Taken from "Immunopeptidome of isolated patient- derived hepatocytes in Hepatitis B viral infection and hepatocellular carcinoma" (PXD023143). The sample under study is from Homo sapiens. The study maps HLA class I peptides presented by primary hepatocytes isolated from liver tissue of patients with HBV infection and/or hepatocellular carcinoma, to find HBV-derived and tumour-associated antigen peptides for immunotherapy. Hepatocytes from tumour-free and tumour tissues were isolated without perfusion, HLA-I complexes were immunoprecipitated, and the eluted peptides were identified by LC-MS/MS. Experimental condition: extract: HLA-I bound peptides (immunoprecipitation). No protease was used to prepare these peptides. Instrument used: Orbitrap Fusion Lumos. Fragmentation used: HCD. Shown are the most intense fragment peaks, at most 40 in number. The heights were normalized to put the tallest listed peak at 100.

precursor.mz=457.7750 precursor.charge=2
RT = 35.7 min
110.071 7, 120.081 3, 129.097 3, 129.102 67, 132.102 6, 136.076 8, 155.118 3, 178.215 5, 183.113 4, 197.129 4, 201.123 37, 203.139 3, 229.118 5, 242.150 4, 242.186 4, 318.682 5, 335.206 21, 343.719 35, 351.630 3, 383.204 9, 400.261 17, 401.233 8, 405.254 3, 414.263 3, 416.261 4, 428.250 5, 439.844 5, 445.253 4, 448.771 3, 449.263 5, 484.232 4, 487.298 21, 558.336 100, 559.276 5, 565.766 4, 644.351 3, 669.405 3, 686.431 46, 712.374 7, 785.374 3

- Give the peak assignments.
  132.102 y1 +L, 416.261 y3 +RQ, 487.298 y4 +A, 558.336 y5 +A, 686.431 y6 +K, 343.719 y6 2+, 400.261 y7 2+ +L, 229.118 b2 +DL, 428.250 b4 +KA, 242.150 y2-H2O, 669.405 y6-NH3, 335.206 y6-NH3 2+, 201.123 a2, 448.771 parent-H2O 2+, 449.263 parent-NH3 2+, 242.186 int. LK

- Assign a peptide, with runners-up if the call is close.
  DLKAARQL (99%)

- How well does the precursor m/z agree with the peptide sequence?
  Calculation gives m/z 457.7745, hence an error of +1.0 ppm.